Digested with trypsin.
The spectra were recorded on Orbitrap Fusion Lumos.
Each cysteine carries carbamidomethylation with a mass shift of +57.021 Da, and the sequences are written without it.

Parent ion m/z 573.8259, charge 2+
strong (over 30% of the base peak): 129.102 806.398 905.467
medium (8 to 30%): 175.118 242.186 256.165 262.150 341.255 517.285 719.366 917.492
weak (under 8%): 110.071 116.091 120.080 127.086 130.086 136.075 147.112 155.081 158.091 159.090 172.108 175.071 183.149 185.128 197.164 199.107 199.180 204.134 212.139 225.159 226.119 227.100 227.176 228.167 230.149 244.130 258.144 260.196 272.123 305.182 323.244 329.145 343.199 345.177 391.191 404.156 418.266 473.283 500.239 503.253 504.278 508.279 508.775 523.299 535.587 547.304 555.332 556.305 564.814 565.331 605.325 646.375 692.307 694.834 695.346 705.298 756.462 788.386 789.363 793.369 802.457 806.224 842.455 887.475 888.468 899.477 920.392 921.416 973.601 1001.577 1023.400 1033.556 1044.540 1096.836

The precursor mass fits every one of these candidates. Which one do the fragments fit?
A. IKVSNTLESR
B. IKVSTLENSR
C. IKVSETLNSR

It's A: IKVSNTLESR. Matched ions (b and y): 13 for A, 9 for B and 9 for C.

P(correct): 0.99
Fragment ions: y(1)-NH3 = 158.091, y(1) = 175.118, b(2)-NH3 = 225.159, b(2) = 242.186, y(2) = 262.150, b(3)-H2O = 323.244, b(3) = 341.255, y(3) = 391.191, y(4) = 504.278, y(9)-H2O(2+) = 508.279, y(9)-NH3(2+) = 508.775, y(9)(2+) = 517.285, y(5) = 605.325, y(6) = 719.366, b(7) = 756.462, y(7)-H2O = 788.386, y(7) = 806.398, y(8) = 905.467, y(9) = 1033.556
Probable co-eluting peptide: TKDGVVEITGK, 2+, precursor 573.82. Ions: y(1) = 147.112, y(2) = 204.134, b(2) = 230.149, y(3) = 305.182, b(3) = 345.177, y(4) = 418.266, y(5) = 547.304, y(6) = 646.375, b(8) = 842.455, y(9) = 917.492